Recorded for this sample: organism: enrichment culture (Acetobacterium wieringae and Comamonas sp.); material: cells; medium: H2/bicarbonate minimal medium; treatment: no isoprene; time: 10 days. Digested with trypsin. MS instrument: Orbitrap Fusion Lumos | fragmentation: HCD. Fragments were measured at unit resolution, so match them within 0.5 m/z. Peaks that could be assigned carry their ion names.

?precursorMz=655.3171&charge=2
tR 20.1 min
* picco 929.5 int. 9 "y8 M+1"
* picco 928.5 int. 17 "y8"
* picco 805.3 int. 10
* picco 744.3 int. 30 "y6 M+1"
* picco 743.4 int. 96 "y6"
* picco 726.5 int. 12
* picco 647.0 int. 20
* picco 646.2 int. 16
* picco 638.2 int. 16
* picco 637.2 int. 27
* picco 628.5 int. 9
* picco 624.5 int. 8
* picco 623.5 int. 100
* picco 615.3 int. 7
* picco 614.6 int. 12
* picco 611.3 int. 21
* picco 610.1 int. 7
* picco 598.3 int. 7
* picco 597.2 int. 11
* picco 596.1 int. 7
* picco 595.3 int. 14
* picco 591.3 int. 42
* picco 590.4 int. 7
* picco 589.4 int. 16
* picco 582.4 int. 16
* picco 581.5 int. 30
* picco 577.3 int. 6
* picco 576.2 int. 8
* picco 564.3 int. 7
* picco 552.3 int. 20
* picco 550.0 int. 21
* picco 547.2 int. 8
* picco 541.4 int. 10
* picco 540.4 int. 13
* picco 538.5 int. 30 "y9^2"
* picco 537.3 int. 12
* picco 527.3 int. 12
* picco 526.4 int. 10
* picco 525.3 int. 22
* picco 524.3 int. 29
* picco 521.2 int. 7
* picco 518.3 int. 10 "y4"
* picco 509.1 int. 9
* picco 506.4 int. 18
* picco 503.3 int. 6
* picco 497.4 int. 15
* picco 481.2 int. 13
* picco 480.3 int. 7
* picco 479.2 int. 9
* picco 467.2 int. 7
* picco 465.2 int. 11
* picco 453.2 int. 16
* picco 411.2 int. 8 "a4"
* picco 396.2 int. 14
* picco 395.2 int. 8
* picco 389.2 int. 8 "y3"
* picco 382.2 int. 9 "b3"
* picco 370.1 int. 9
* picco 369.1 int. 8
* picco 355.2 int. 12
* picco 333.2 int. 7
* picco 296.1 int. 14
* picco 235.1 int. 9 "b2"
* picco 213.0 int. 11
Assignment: FSM(ox)GKPQENQK
Reliability: high
Modified residues: oxidation on M3; Calculated mass: 1308.6132 Da; Backbone bonds with an ion: 5 of 10; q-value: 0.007